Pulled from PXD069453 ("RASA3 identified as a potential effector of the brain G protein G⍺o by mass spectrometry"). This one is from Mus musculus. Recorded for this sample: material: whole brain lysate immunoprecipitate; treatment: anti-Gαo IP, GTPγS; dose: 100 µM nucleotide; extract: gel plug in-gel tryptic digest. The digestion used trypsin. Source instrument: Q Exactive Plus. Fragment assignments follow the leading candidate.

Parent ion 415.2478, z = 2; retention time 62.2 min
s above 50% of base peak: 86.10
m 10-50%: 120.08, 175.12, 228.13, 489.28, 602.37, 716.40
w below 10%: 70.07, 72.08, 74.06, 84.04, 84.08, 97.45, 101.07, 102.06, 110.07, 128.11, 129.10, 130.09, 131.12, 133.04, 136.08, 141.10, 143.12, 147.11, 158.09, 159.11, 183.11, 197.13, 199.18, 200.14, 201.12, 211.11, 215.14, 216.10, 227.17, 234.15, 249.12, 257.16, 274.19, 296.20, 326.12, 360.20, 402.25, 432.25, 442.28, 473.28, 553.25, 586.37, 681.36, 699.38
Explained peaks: 175.12 (y1 +R); 274.19 (y2 +V); 402.25 (y3 +Q); 489.28 (y4 +S); 716.40 (y6 +NL); 228.13 (b2 +LN); 158.09 (y1-NH3); 257.16 (y2-NH3); 699.38 (y6-NH3); 211.11 (b2-NH3); 200.14 (a2); 183.11 (LS-H2O internal); 201.12 (LS internal); 216.10 (SQ internal); 72.08 (imm(V)); 84.04 (imm(Q-NH3)); 86.10 (imm(L/I)); 101.07 (imm(Q))
Matches:
1) LNLSQVR, confident, 99%
Formula: C35H64N12O11
Calculated monoisotopic mass: 828.4818 Da
Share of listed intensity explained: 60%
Backbone bonds with an ion: 6 of 6
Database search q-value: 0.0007
Measured neutral mass: 828.481 Da